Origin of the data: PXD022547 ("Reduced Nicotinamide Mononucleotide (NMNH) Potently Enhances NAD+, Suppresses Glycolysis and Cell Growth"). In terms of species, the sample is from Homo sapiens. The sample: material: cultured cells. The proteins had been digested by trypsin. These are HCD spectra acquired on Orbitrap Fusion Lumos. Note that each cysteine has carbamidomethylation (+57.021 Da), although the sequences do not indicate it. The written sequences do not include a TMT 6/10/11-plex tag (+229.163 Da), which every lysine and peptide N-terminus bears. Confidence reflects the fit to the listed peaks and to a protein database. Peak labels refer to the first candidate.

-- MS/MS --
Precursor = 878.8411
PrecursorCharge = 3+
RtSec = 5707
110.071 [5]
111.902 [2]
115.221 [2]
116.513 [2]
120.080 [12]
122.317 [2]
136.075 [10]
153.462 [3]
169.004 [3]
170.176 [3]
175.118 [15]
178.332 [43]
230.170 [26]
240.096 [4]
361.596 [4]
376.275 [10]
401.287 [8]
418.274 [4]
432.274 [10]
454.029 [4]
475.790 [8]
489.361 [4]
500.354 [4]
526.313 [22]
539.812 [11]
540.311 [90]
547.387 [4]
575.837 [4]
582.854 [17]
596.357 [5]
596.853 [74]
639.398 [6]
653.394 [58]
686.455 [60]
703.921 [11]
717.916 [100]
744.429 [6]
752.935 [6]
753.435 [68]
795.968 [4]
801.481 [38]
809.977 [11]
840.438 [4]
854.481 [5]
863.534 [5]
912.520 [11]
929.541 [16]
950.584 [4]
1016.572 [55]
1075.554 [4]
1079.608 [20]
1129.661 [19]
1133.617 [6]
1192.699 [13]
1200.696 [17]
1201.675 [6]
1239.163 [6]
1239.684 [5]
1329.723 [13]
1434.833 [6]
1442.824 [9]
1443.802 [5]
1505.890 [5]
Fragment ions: 120.080 [imm(F)]; 175.118 [y(1)]; 230.170 [cleaved tag]; 401.287 [y(3)]; 432.274 [b(3) 2+]; 475.790 [b(4) 2+]; 500.354 [y(4)]; 540.311 [b(5) 2+]; 596.853 [b(6) 2+]; 653.394 [b(7) 2+]; 686.455 [y(6)]; 717.916 [b(8) 2+]; 744.429 [b(9)-H2O 2+]; 753.435 [b(9) 2+]; 801.481 [y(7)]; 809.977 [b(10) 2+]; 863.534 [b(3)]; 912.520 [y(8)-NH3]; 929.541 [y(8)]; 1016.572 [y(9)]; 1079.608 [b(5)]; 1129.661 [y(10)]; 1192.699 [b(6)]; 1200.696 [y(11)]; 1434.833 [b(8)]; 1442.824 [y(13)]
Candidate: KFESEILEAISQN(+0.98)SVVIIR 0.99
PTMs: deamidation on N13
Chemical formula: C113[13C]8H202N26[15N]2O36
Calculated monoisotopic mass: 2633.5046 Da
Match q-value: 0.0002
From protein: ATP-dependent RNA helicase A (DHX9, Q08211)
Residues whose order the peaks leave open: K1-E3, S14-V15